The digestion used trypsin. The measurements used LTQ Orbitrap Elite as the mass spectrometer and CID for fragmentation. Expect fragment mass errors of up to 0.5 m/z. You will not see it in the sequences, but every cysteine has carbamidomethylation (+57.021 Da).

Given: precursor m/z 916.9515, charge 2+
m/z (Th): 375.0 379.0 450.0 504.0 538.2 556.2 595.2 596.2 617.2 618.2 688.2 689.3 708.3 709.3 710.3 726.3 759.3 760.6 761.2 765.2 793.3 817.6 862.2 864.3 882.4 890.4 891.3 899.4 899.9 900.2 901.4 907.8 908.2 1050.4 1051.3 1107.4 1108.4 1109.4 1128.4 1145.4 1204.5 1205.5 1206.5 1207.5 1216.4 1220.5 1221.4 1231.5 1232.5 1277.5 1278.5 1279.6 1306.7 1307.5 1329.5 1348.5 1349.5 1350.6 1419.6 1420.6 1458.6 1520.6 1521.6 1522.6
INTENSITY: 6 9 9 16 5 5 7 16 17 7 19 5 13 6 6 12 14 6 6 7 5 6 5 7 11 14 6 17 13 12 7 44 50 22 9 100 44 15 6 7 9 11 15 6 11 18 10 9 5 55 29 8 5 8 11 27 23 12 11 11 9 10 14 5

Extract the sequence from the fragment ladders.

The precursor's neutral mass is 1831.888 Da, given m/z 916.9515 and charge 2+.

y series from the C-terminal end, starting value H2O + H+ (19.018):
y 375.0: +356.0 = unidentified residues
y 504.0: +129.0 = E
y 617.2: +113.2 = L/I
y 688.2: +71.0 = A
y 759.3: +71.1 = A
y 890.4: +131.1 = M
y 1050.4: +160.0 = C(+57.02)
y 1107.4: +57.0 = G
y 1220.5: +113.1 = L/I
y 1277.5: +57.0 = G
y 1348.5: +71.0 = A
y 1419.6: +71.1 = A
y 1520.6: +101.0 = T
Delta (MH+ - last y): 312.3 = possibly R + R

b series | from N-terminus | start H+ (1.007):
b 556.2: +555.2 = unidentified residues
b 726.3: +170.1 = possibly A + V, or G + L/I (order not shown)
b 1145.4: +419.1 = unidentified residues
b 1216.4: +71.0 = A
b 1329.5: +113.1 = L/I
b 1458.6: +129.1 = E
The gap from the last b ion to the whole peptide (MH+, less water) is 356.3, which corresponds to unidentified residues

These singly charged ions give only part of the sequence: [312.3]TAAGLGCMAALE[356.0]. Read L as L or I.

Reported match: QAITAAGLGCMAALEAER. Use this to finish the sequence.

312.3 = QAI (calculated 312.180)
356.0 = AER (calculated 356.181)
Peptide mass: 1831.892 Da (calculated).

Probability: 99%
Marked peaks: [(1107.4, "y10"), (1277.5, "y12"), (908.2, "precursor-18^2+"), (1108.4, "y10 isotope"), (1278.5, "y12 isotope"), (1348.5, "y13"), (1349.5, "y13 isotope"), (1050.4, "y9"), (688.2, "y6"), (1220.5, "y11"), (617.2, "y5"), (596.2, "b7-17"), (504.0, "y4"), (890.4, "y8"), (759.3, "y7"), (708.3, "b8-18"), (726.3, "b8"), (1420.6, "y14 isotope"), (1216.4, "b13"), (1419.6, "y14"), (1329.5, "b14"), (1221.4, "y11 isotope"), (1520.6, "y15"), (1458.6, "b15"), (1051.3, "y9 isotope"), (1145.4, "b12"), (618.2, "y5 isotope"), (595.2, "b7-18"), (761.2, "y15^2+"), (375.0, "y3"), (891.3, "y8 isotope"), (1128.4, "b12-17"), (817.6, "y16^2+"), (538.2, "b6-18"), (556.2, "b6"), (689.3, "y6 isotope")]